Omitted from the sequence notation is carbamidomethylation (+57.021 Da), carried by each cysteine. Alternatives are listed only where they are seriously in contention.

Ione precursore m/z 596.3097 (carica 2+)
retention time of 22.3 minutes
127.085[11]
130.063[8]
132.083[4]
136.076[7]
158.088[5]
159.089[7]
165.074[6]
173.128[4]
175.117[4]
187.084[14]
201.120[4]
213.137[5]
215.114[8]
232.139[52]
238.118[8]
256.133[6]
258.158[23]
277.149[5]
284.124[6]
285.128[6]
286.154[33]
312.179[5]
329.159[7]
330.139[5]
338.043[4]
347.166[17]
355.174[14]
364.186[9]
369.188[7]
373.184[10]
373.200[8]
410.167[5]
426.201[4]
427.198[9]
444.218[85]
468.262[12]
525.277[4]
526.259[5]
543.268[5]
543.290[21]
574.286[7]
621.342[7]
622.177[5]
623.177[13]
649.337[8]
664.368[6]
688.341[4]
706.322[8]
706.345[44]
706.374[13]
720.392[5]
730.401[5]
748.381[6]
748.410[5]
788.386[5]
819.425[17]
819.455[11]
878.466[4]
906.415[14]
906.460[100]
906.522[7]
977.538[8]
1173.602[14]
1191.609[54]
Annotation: 175.117 -> y1 +R, 232.139 -> y2 +G, 347.166 -> y3 +N(+0.98), 444.218 -> y4 +P, 543.290 -> y5 +V, 706.345 -> y6 +Y, 819.425 -> y7 +L, 906.460 -> y8 +S, 286.154 -> b2 +VW, 373.184 -> b3 +S, 649.337 -> b5 +LY, 748.410 -> b6 +V, 158.088 -> y1-NH3, 215.114 -> y2-NH3, 329.159 -> y3-H2O, 330.139 -> y3-NH3, 426.201 -> y4-H2O, 427.198 -> y4-NH3, 526.259 -> y5-NH3, 355.174 -> b3-H2O, 468.262 -> b4-H2O, 730.401 -> b6-H2O, 258.158 -> a2, 621.342 -> a5, 1191.609 -> precursor, 173.128 -> int(SL-CO), 201.120 -> int(SL), 277.149 -> int(LY), 364.186 -> int(SLY), 136.076 -> imm Y
Suggested sequence: VWSLYVPN(+0.98)GR 0.99
Modifications: deamidation on N8; Calculated mass: 1190.6084 Da

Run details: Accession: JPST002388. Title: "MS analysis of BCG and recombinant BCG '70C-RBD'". Recorded for this sample: organism: Mycobacterium bovis BCG; medium: Sauton medium; extract: SDS-PAGE gel band, in-gel trypsin digest. The proteins underwent trypsin digestion. For these measurements the instrument was TripleTOF 5600.